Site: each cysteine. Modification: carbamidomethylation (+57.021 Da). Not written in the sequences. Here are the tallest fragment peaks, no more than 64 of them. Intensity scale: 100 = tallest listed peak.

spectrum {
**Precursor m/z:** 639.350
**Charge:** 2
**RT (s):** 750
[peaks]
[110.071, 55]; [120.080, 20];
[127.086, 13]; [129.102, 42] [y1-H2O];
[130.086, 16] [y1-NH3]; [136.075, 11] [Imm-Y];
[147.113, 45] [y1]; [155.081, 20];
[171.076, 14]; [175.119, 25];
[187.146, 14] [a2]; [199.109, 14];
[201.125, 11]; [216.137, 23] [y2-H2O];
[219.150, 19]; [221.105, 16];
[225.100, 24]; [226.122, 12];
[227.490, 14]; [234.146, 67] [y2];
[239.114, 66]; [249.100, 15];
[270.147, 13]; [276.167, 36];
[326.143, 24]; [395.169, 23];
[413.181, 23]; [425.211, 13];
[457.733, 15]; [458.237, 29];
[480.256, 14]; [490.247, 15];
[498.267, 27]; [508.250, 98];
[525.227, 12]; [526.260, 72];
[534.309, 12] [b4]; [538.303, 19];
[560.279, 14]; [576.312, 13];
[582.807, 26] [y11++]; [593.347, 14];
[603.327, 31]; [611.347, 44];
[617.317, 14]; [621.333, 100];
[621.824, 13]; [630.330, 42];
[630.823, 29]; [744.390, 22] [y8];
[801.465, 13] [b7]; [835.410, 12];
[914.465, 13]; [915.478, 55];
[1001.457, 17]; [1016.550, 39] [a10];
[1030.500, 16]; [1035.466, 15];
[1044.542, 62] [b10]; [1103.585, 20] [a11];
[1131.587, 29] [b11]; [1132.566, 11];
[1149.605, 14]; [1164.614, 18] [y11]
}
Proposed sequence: ITYRPVAGGESK
Estimated probability: 90%
Explained intensity: 27% | Bonds covered: 5 of 11 | Protein: Collagen alpha-1(XII) chain (COL12A1, F1N401) | Protein positions: 755-766

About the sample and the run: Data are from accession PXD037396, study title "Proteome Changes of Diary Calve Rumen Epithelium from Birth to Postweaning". The sample is from Bos taurus. enzyme=trypsin. MS/MS on Q Exactive HF, fragmentation by HCD.